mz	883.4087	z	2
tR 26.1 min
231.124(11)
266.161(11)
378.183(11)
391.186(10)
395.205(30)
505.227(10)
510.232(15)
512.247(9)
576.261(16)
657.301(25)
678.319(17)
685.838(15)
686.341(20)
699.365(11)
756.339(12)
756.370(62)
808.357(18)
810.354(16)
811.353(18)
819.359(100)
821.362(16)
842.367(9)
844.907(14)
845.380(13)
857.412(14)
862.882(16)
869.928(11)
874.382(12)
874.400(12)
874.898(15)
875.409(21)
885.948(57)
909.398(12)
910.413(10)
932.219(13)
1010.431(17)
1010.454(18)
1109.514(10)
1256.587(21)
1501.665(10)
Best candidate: KHEDFVTTMTANEDK
Confidence: secure
Next best: none close
Modifications: none
Molecular formula: C74H116N20O28S
Calculated mass: 1764.7989 Da
Error: +2.3 ppm
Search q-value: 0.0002
Stretches of unproven order: M9-T10, E13-D14
Fragment ions: y3 at 391.186, y4 at 505.227, y5 at 576.261, y7 at 808.357, y8 at 909.398, y9 at 1010.454, y10 at 1109.514, y11 at 1256.587, y14^2 at 819.359, b2 at 266.161, b3 at 395.205, b4 at 510.232, b5 at 657.301, b6 at 756.370, b7 at 857.412, b14^2 at 810.354, b3-NH3 at 378.183, precursor-H2O^2 at 874.400, precursor-NH3^2 at 874.898

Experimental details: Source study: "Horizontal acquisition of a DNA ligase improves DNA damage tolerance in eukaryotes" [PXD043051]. Sample: Adineta vaga. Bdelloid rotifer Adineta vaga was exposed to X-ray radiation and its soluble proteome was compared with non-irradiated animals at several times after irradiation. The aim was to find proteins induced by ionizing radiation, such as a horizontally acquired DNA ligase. The protein sample was treated with trypsin for digestion. Note that the instrument was timsTOF Pro.